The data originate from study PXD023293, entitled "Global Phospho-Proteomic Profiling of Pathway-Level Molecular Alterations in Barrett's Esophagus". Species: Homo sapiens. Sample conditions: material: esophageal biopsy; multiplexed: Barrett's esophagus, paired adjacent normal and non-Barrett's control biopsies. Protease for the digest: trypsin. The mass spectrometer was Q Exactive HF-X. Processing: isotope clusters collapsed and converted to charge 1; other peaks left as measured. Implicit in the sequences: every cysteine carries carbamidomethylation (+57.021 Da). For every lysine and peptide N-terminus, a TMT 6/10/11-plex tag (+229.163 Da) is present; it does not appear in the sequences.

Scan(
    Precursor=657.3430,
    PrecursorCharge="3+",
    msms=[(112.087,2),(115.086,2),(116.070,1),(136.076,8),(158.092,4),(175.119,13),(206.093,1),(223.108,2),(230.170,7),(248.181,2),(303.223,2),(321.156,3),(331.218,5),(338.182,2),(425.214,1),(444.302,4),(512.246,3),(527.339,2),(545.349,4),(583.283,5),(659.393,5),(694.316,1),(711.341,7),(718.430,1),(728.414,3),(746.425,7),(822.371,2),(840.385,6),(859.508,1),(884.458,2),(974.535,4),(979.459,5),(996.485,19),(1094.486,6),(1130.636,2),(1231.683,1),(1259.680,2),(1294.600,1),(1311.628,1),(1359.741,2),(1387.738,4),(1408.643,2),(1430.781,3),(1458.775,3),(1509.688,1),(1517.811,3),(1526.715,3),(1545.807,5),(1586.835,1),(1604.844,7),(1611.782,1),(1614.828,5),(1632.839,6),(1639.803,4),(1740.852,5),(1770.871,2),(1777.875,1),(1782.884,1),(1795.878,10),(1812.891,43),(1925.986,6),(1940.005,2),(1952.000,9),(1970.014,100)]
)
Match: TLTNSLDREQASSYR
Conf.: very strong
Runners-up: none
Molecular formula: C79[13C]4H137N24[15N]O30
Precursor error: +0.2 ppm
Explained intensity: 76%
Taxon: Homo sapiens
Measured neutral mass: 1969.007 Da
Residues the ladder does not order: none
Interpreted peaks: y1 175.119, y2 338.182, y3 425.214, y4 512.246, y5 583.283, y6 711.341, y7 840.385, y8 996.485, y11 1311.628, y13 1526.715, y14 1639.803, b1 331.218, b2 444.302, b3 545.349, b4 659.393, b5 746.425, b6 859.508, b7 974.535, b8 1130.636, b9 1259.680, b10 1387.738, b11 1458.775, b12 1545.807, b13 1632.839, y1-NH3 158.092, y2-NH3 321.156, y6-NH3 694.316, y7-H2O 822.371, y8-NH3 979.459, y9-NH3 1094.486, y11-NH3 1294.600, y12-NH3 1408.643, y13-NH3 1509.688, b3-H2O 527.339, b5-H2O 728.414, b13-H2O 1614.828, a1 303.223, a5 718.430, a9 1231.683, a10 1359.741, a11 1430.781, a12 1517.811, a13 1604.844, precursor 1970.014, immonium R-NH3 112.087, immonium Y 136.076, cleaved tag 230.170